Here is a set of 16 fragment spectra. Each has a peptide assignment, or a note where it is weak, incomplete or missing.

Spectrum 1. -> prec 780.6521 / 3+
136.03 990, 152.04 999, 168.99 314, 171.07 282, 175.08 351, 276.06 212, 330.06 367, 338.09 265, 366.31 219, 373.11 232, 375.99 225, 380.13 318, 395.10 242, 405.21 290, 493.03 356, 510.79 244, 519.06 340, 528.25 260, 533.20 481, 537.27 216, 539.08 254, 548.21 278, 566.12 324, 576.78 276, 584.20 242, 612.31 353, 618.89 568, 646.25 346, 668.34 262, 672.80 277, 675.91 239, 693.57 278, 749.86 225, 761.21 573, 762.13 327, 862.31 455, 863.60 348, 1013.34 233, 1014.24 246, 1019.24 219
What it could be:
* SLHGEFS[+79.9663]ASDSS[+79.9663]LTDIQETR (very low)
* SLHGEFS[+79.9663]ASDS[+79.9663]SLTDIQETR (very low)
* SLHGEFSAS[+79.9663]DSS[+79.9663]LTDIQETR (very low)
* SLHGEFSAS[+79.9663]DS[+79.9663]SLTDIQETR (very low)
Interpreted peaks for the first candidate:
136.03 990 = none, 152.04 999 = none, 168.99 314 = none, 171.07 282 = none, 175.08 351 = y1+, 276.06 212 = y2+, 330.06 367 = none, 338.09 265 = b3+, 366.31 219 = none, 373.11 232 = none, 375.99 225 = none, 380.13 318 = none, 395.10 242 = b4+, 405.21 290 = y3+, 493.03 356 = none, 510.79 244 = none, 519.06 340 = none, 528.25 260 = none, 533.20 481 = y4+, 537.27 216 = none, 539.08 254 = none, 548.21 278 = none, 566.12 324 = none, 576.78 276 = none, 584.20 242 = none, 612.31 353 = none, 618.89 568 = none, 646.25 346 = y5+, 668.34 262 = none, 672.80 277 = y11++, 675.91 239 = none, 693.57 278 = none, 749.86 225 = none, 761.21 573 = y6+, 762.13 327 = y6+ 13C, 862.31 455 = y7+, 863.60 348 = none, 1013.34 233 = b10-H3PO4+, 1014.24 246 = none, 1019.24 219 = none

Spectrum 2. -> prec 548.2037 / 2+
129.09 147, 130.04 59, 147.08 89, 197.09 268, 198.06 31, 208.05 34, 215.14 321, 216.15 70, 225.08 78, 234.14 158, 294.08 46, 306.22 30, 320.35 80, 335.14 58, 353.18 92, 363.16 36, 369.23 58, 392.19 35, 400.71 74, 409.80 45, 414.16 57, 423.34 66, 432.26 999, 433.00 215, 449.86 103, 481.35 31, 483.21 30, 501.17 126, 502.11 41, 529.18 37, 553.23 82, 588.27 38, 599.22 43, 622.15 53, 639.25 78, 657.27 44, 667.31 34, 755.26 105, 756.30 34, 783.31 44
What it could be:
* EIS[+79.9663]SS[+79.9663]PTSK (high)
Backbone bonds with an ion: 5 of 8
Interpreted peaks:
129.09 147 = y1-H2O+, 130.04 59 = none, 147.08 89 = y1+, 197.09 268 = none, 198.06 31 = none, 208.05 34 = none, 215.14 321 = a2+, 216.15 70 = none, 225.08 78 = b2-H2O+, 234.14 158 = y2+, 294.08 46 = none, 306.22 30 = none, 320.35 80 = none, 335.14 58 = y3+, 353.18 92 = none, 363.16 36 = none, 369.23 58 = none, 392.19 35 = b3-H2O+, 400.71 74 = none, 409.80 45 = none, 414.16 57 = y4-H2O+, 423.34 66 = none, 432.26 999 = y4+, 433.00 215 = none, 449.86 103 = none, 481.35 31 = none, 483.21 30 = none, 501.17 126 = y5-H3PO4+, 502.11 41 = y5-H3PO4+ 13C, 529.18 37 = none, 553.23 82 = none, 588.27 38 = y6-H3PO4+, 599.22 43 = y5+, 622.15 53 = none, 639.25 78 = none, 657.27 44 = none, 667.31 34 = none, 755.26 105 = y7-H3PO4+, 756.30 34 = y7-H3PO4+ 13C, 783.31 44 = none

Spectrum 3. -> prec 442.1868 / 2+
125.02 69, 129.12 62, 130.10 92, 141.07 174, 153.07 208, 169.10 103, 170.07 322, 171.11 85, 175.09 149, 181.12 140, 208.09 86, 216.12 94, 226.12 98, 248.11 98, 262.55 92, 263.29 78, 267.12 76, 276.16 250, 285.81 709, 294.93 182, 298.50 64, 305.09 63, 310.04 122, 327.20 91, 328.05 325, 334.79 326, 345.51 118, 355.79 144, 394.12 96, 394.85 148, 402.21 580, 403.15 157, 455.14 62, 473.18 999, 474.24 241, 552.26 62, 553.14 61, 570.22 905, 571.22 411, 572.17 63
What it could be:
* GGTPAGS[+79.9663]TR (high)
* GGTPAGST[+79.9663]R (very low)
Backbone bonds with an ion: 4 of 8
Interpreted peaks for the first candidate:
125.02 69 = none, 129.12 62 = none, 130.10 92 = none, 141.07 174 = none, 153.07 208 = none, 169.10 103 = none, 170.07 322 = none, 171.11 85 = none, 175.09 149 = y1+, 181.12 140 = none, 208.09 86 = none, 216.12 94 = b3+, 226.12 98 = none, 248.11 98 = none, 262.55 92 = none, 263.29 78 = none, 267.12 76 = none, 276.16 250 = y2+, 285.81 709 = y6-H3PO4++, 294.93 182 = none, 298.50 64 = none, 305.09 63 = none, 310.04 122 = none, 327.20 91 = none, 328.05 325 = none, 334.79 326 = y6++, 345.51 118 = none, 355.79 144 = none, 394.12 96 = none, 394.85 148 = none, 402.21 580 = y4-H3PO4+, 403.15 157 = y4-H3PO4+ 13C, 455.14 62 = none, 473.18 999 = y5-H3PO4+, 474.24 241 = y5-H3PO4+ 13C, 552.26 62 = none, 553.14 61 = none, 570.22 905 = y6-H3PO4+, 571.22 411 = y5+, 572.17 63 = y5+ 13C

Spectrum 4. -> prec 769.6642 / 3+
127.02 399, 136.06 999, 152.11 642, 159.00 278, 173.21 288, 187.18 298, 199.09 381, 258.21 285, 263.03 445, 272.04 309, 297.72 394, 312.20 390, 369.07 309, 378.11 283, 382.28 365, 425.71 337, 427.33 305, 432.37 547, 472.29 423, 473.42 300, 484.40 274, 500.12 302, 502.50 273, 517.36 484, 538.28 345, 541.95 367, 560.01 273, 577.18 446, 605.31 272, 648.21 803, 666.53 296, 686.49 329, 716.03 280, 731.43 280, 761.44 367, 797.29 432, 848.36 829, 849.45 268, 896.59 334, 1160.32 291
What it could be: no confident match

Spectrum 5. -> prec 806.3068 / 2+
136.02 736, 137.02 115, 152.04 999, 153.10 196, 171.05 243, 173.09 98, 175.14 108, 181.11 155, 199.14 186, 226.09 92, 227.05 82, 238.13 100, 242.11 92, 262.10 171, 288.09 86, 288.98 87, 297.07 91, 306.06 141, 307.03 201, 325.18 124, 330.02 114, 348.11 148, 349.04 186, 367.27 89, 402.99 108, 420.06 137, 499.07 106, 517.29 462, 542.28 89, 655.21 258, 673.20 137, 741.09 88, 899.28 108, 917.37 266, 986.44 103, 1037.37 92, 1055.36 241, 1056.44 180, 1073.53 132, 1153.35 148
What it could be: not identified

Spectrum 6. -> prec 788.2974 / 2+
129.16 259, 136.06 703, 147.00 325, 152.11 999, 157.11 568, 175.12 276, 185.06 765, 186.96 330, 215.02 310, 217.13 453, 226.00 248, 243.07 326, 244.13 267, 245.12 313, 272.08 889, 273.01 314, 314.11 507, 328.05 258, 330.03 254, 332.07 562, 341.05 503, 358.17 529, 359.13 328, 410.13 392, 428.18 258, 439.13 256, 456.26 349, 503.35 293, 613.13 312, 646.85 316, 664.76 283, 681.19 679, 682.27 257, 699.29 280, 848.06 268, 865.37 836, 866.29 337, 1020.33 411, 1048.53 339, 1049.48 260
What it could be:
* SPFNS[+79.9663]PSPQDS[+79.9663]PR (high)
* SPFNS[+79.9663]PS[+79.9663]PQDSPR (very low)
Backbone bonds with an ion: 7 of 12
Interpreted peaks for the first candidate:
129.16 259 = none, 136.06 703 = none, 147.00 325 = none, 152.11 999 = none, 157.11 568 = a2+ or y1-H2O+, 175.12 276 = y1+, 185.06 765 = b2+, 186.96 330 = none, 215.02 310 = none, 217.13 453 = none, 226.00 248 = none, 243.07 326 = none, 244.13 267 = none, 245.12 313 = none, 272.08 889 = y2+, 273.01 314 = none, 314.11 507 = b3-H2O+, 328.05 258 = none, 330.03 254 = none, 332.07 562 = b3+, 341.05 503 = y3-H3PO4+ or y6-H3PO4++, 358.17 529 = none, 359.13 328 = none, 410.13 392 = none, 428.18 258 = b4-H2O+, 439.13 256 = y3+, 456.26 349 = none, 503.35 293 = none, 613.13 312 = b5+, 646.85 316 = none, 664.76 283 = none, 681.19 679 = y6-H3PO4+, 682.27 257 = none, 699.29 280 = b7-H3PO4+, 848.06 268 = none, 865.37 836 = y8-H3PO4+, 866.29 337 = y7+, 1020.33 411 = none, 1048.53 339 = none, 1049.48 260 = none

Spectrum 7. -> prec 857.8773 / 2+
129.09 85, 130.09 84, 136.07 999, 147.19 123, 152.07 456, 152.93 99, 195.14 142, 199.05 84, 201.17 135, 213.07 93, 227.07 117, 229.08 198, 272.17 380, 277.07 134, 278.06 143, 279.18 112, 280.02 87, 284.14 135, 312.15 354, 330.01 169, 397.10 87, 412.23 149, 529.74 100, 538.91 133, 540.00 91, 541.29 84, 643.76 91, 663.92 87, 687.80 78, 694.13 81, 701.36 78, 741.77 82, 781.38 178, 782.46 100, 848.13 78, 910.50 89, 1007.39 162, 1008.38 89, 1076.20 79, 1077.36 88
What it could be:
* VETLS[+79.9663]PEGALQAS[+79.9663]PR (high)
Backbone bonds with an ion: 4 of 14
Interpreted peaks:
129.09 85 = none, 130.09 84 = none, 136.07 999 = none, 147.19 123 = none, 152.07 456 = none, 152.93 99 = none, 195.14 142 = none, 199.05 84 = none, 201.17 135 = a2+, 213.07 93 = none, 227.07 117 = none, 229.08 198 = b2+, 272.17 380 = y2+, 277.07 134 = none, 278.06 143 = none, 279.18 112 = none, 280.02 87 = none, 284.14 135 = none, 312.15 354 = b3-H2O+, 330.01 169 = b3+, 397.10 87 = none, 412.23 149 = y4-H3PO4+, 529.74 100 = none, 538.91 133 = none, 540.00 91 = none, 541.29 84 = none, 643.76 91 = none, 663.92 87 = none, 687.80 78 = none, 694.13 81 = none, 701.36 78 = none, 741.77 82 = none, 781.38 178 = y8-H3PO4+, 782.46 100 = y8-H3PO4+ 13C, 848.13 78 = none, 910.50 89 = y9-H3PO4+, 1007.39 162 = y10-H3PO4+, 1008.38 89 = none, 1076.20 79 = none, 1077.36 88 = b10+

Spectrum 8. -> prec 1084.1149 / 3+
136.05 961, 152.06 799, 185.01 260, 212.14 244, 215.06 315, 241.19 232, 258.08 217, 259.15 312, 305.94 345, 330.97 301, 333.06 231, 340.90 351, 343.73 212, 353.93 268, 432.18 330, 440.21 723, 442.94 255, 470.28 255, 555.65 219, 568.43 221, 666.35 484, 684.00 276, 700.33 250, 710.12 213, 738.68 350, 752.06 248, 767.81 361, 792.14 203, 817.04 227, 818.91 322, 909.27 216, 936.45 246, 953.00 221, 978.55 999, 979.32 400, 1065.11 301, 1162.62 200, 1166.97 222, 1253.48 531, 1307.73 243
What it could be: unknown

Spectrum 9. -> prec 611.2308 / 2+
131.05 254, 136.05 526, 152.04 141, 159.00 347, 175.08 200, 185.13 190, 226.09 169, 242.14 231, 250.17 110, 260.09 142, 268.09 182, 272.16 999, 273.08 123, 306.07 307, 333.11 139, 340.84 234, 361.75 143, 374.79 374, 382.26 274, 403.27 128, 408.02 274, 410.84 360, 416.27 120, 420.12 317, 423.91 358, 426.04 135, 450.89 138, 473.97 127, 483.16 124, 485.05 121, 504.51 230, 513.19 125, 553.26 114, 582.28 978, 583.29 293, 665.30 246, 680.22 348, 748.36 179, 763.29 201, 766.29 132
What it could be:
* SATTT[+79.9663]PSGS[+79.9663]PR (low)
* SATTT[+79.9663]PS[+79.9663]GSPR (low)
Interpreted peaks for the first candidate:
131.05 254 = a2+, 136.05 526 = none, 152.04 141 = none, 159.00 347 = b2+, 175.08 200 = y1+, 185.13 190 = none, 226.09 169 = none, 242.14 231 = b3-H2O+, 250.17 110 = none, 260.09 142 = b3+, 268.09 182 = none, 272.16 999 = y2+, 273.08 123 = none, 306.07 307 = none, 333.11 139 = a4+, 340.84 234 = y6++, 361.75 143 = none, 374.79 374 = none, 382.26 274 = y7-H3PO4++, 403.27 128 = none, 408.02 274 = none, 410.84 360 = none, 416.27 120 = none, 420.12 317 = none, 423.91 358 = none, 426.04 135 = none, 450.89 138 = none, 473.97 127 = none, 483.16 124 = y9-H3PO4++, 485.05 121 = none, 504.51 230 = none, 513.19 125 = none, 553.26 114 = none, 582.28 978 = y6-H3PO4+, 583.29 293 = none, 665.30 246 = none, 680.22 348 = y6+, 748.36 179 = none, 763.29 201 = y7-H3PO4+, 766.29 132 = none

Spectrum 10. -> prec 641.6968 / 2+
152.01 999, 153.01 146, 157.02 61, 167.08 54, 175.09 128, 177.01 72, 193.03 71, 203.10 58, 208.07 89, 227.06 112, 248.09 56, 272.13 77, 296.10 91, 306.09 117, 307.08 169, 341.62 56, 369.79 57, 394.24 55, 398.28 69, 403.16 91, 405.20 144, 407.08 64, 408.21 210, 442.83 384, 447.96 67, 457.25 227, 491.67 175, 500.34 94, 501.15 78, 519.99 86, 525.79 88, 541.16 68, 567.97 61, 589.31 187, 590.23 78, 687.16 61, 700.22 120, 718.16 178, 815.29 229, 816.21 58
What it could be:
* SDS[+79.9663]PES[+79.9663]DTER (high)
Backbone bonds with an ion: 5 of 9
Interpreted peaks:
152.01 999 = none, 153.01 146 = none, 157.02 61 = y1-H2O+, 167.08 54 = none, 175.09 128 = y1+ or a2+, 177.01 72 = none, 193.03 71 = none, 203.10 58 = b2+, 208.07 89 = none, 227.06 112 = none, 248.09 56 = none, 272.13 77 = b3-H3PO4+, 296.10 91 = none, 306.09 117 = none, 307.08 169 = none, 341.62 56 = none, 369.79 57 = none, 394.24 55 = none, 398.28 69 = none, 403.16 91 = none, 405.20 144 = y3+, 407.08 64 = none, 408.21 210 = y7-H3PO4++, 442.83 384 = none, 447.96 67 = none, 457.25 227 = y7++, 491.67 175 = y8-H3PO4++, 500.34 94 = none, 501.15 78 = none, 519.99 86 = y4+, 525.79 88 = none, 541.16 68 = none, 567.97 61 = none, 589.31 187 = y5-H3PO4+, 590.23 78 = y5-H3PO4+ 13C, 687.16 61 = y5+, 700.22 120 = none, 718.16 178 = y6-H3PO4+, 815.29 229 = y7-H3PO4+, 816.21 58 = none

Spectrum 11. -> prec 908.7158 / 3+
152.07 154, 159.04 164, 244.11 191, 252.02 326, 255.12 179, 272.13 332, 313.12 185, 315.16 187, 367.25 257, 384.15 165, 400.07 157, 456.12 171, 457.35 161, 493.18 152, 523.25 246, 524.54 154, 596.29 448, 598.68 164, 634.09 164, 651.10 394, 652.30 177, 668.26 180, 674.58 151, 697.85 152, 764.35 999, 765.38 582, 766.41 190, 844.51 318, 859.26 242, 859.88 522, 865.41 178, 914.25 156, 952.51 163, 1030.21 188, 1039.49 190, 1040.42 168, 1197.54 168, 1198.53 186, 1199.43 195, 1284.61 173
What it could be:
* NHDSS[+79.9663]QPTT[+79.9663]PSQSSASSTPAPNLPR (very low)
* NHDS[+79.9663]SQPTT[+79.9663]PSQSSASSTPAPNLPR (very low)
* NHDSSQPT[+79.9663]T[+79.9663]PSQSSASSTPAPNLPR (very low)
* NHDSSQPTT[+79.9663]PS[+79.9663]QSSASSTPAPNLPR (very low)
Interpreted peaks for the first candidate:
152.07 154 = none, 159.04 164 = none, 244.11 191 = none, 252.02 326 = b2+, 255.12 179 = y2-NH3+, 272.13 332 = y2+, 313.12 185 = none, 315.16 187 = none, 367.25 257 = y3-H2O+ or b3+, 384.15 165 = none, 400.07 157 = none, 456.12 171 = none, 457.35 161 = none, 493.18 152 = none, 523.25 246 = none, 524.54 154 = none, 596.29 448 = y5+, 598.68 164 = none, 634.09 164 = none, 651.10 394 = b6-H3PO4+, 652.30 177 = none, 668.26 180 = none, 674.58 151 = none, 697.85 152 = y14-H2O++, 764.35 999 = y7+, 765.38 582 = y7+ 13C, 766.41 190 = none, 844.51 318 = none, 859.26 242 = none, 859.88 522 = none, 865.41 178 = y8+, 914.25 156 = none, 952.51 163 = y9+, 1030.21 188 = b9-H3PO4+, 1039.49 190 = y10+, 1040.42 168 = none, 1197.54 168 = y12+, 1198.53 186 = none, 1199.43 195 = none, 1284.61 173 = y13+

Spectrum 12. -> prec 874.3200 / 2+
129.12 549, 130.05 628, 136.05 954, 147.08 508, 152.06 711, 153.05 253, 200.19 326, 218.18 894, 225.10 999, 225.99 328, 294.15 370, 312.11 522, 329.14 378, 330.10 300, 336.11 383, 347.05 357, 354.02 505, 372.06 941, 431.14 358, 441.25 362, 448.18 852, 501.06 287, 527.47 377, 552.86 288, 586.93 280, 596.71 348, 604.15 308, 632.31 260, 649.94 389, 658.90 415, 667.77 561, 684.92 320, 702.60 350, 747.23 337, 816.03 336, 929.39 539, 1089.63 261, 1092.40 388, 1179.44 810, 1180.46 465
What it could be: no peptide assigned

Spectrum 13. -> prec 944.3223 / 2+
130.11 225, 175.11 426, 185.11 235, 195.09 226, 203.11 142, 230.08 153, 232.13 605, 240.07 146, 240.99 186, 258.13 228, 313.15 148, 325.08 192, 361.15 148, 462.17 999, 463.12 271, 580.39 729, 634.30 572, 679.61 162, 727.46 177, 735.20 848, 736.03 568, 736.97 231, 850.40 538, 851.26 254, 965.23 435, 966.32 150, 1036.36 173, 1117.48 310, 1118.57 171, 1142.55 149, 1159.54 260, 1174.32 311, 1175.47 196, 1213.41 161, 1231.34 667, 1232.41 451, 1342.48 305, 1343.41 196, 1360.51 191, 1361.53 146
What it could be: no reliable match

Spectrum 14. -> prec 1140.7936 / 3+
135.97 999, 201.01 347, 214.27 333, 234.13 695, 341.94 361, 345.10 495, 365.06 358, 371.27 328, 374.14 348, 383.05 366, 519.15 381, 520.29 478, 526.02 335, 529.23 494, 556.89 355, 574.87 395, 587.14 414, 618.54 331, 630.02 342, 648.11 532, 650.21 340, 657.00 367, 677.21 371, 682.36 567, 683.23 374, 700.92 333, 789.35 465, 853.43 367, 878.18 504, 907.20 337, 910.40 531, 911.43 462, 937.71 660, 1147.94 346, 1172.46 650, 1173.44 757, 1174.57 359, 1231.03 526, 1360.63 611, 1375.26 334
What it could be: unassigned

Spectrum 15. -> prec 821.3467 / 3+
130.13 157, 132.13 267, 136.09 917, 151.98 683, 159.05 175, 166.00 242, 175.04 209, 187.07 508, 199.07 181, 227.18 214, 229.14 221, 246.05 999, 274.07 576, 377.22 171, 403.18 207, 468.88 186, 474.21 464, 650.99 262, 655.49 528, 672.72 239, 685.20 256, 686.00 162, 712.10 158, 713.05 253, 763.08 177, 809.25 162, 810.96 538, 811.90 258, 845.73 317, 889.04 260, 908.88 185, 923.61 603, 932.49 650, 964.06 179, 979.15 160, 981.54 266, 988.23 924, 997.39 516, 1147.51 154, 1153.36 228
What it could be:
* SWESSS[+79.9663]PVDRPELEAAS[+79.9663]PTTR (low)
* SWES[+79.9663]SSPVDRPELEAAS[+79.9663]PTTR (very low)
* SWESS[+79.9663]SPVDRPELEAAS[+79.9663]PTTR (very low)
Interpreted peaks for the first candidate:
130.13 157 = none, 132.13 267 = none, 136.09 917 = none, 151.98 683 = none, 159.05 175 = immonium W, 166.00 242 = none, 175.04 209 = y1+, 187.07 508 = none, 199.07 181 = none, 227.18 214 = none, 229.14 221 = none, 246.05 999 = a2+, 274.07 576 = b2+, 377.22 171 = y3+, 403.18 207 = b3+, 468.88 186 = none, 474.21 464 = y4+, 650.99 262 = none, 655.49 528 = none, 672.72 239 = none, 685.20 256 = y7-H3PO4+, 686.00 162 = none, 712.10 158 = y6+, 713.05 253 = y13-H3PO4++, 763.08 177 = none, 809.25 162 = none, 810.96 538 = y15-H3PO4++ or y14++, 811.90 258 = none, 845.73 317 = none, 889.04 260 = none, 908.88 185 = none, 923.61 603 = none, 932.49 650 = none, 964.06 179 = none, 979.15 160 = none, 981.54 266 = y18-H3PO4++, 988.23 924 = none, 997.39 516 = none, 1147.51 154 = none, 1153.36 228 = none

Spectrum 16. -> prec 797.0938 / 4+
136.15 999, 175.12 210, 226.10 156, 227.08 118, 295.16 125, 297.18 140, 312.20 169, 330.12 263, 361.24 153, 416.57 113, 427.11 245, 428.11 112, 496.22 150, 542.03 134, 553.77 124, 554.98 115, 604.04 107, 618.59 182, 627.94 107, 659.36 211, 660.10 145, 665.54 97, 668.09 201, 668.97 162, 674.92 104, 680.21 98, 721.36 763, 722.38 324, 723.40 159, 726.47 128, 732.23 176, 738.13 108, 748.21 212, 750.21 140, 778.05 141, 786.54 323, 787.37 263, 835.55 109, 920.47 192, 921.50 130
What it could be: unknown

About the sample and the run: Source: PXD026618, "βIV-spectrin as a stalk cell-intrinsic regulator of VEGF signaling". Derived from Mus musculus. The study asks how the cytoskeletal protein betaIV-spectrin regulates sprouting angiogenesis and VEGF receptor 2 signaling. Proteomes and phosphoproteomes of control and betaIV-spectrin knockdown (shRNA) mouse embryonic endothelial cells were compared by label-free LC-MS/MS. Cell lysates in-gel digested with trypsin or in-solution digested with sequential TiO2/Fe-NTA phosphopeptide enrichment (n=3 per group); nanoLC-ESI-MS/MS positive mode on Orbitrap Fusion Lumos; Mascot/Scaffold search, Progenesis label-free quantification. Source instrument: Orbitrap Fusion Lumos. MS2 resolution: low (0.5 m/z tolerance).